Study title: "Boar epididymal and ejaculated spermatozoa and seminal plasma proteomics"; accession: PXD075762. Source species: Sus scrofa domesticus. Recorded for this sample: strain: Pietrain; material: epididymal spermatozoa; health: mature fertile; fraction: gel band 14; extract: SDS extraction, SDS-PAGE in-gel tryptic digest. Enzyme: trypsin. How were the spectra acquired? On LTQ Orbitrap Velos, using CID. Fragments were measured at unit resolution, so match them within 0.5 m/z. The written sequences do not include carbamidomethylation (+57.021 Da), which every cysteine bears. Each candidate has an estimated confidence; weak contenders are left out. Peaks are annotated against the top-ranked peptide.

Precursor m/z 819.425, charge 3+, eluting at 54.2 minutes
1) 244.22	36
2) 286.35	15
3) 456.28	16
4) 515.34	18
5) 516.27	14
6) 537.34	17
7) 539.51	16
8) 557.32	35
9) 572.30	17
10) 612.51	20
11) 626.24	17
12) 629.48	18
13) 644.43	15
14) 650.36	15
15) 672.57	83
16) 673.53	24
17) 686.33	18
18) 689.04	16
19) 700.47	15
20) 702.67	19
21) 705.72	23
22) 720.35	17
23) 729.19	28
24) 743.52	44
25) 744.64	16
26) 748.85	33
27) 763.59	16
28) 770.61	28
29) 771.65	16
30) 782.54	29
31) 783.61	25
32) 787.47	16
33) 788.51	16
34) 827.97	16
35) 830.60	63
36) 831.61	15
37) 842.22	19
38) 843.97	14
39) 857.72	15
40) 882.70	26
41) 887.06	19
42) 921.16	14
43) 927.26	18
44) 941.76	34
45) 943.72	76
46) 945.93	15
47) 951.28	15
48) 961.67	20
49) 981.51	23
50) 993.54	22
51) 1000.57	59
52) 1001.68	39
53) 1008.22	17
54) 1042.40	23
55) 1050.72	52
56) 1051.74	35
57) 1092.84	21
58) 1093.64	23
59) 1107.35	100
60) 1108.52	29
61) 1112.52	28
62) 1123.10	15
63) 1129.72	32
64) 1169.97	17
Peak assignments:
m/z 244.22: y2 +PK
m/z 672.57: y6
m/z 743.52: y7 +A
m/z 830.60: y8 +S
m/z 1000.57: y10 +GL
m/z 1129.72: y11 +E
m/z 1008.22: y19++
m/z 557.32: b5
m/z 729.19: b13++
m/z 857.72: b16++ +GLS
m/z 1050.72: b20++
m/z 1107.35: b21++ +L
m/z 286.35: y5++ or a3
m/z 943.72: y9 or b18++
m/z 673.53: y6 isotope
m/z 744.64: y7 isotope
m/z 831.61: y8 isotope
m/z 1001.68: y10 isotope
Proposed peptide: [Acetyl]-AAEKDQQKDAEAEGLSATTLLPK (95%)
Modifications: acetylation on the N-terminus | Formula: C104H174N28O40 | Theoretical neutral mass: 2455.2442 Da | Explained intensity: 45% | Backbone bonds with an ion: 9 of 22 | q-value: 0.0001 | From protein: PRA1 family protein (RABAC1, A0A8D0NU06) | Location: 2-24 | Species: Sus scrofa | Observed mass: 2455.253 Da | Order taken from the database: A1-K4, Q6-A12, G14-L15, T18-L20, P22-K23